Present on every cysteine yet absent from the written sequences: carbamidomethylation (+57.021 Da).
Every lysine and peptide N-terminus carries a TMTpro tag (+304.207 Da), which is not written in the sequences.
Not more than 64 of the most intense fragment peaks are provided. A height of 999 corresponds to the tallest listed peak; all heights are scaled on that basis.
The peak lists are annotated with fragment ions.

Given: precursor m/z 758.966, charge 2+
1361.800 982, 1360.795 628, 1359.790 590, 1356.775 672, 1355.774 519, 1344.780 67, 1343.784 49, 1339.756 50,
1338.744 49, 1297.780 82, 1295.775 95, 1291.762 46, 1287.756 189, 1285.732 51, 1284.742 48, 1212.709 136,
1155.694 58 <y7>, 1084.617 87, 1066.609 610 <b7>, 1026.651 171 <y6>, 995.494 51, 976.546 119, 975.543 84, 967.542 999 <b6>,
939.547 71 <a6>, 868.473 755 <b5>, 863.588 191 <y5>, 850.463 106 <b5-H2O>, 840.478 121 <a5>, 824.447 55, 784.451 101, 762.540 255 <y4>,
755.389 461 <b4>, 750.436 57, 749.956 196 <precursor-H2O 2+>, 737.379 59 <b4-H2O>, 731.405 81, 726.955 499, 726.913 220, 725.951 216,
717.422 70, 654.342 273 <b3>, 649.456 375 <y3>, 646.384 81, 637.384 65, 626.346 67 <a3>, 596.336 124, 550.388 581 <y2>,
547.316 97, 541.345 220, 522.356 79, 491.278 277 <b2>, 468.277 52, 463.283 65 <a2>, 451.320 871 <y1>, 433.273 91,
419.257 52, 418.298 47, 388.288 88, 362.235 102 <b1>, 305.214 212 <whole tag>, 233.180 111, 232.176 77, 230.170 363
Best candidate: GEYTLVVK [almost certain, 99%]
PTMs: only the fixed ones
Formula: C58[13C]14H119N11[15N]4O19
Intensity explained: 48%
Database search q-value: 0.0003
Protein: Filamin-A (FLNA, P21333)
Location: 2624-2631
Protein's organism: Homo sapiens

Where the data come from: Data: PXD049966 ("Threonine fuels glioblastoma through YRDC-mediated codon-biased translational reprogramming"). Taxonomy: Homo sapiens. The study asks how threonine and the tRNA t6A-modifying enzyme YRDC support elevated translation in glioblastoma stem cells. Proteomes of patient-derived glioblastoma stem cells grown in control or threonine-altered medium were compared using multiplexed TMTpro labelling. Experimental condition: strain: GSC456; material: glioblastoma stem cells; health: glioblastoma; fraction: 04. Peptides were generated by digestion with trypsin. Instrument = Orbitrap Fusion Lumos; fragmentation = HCD.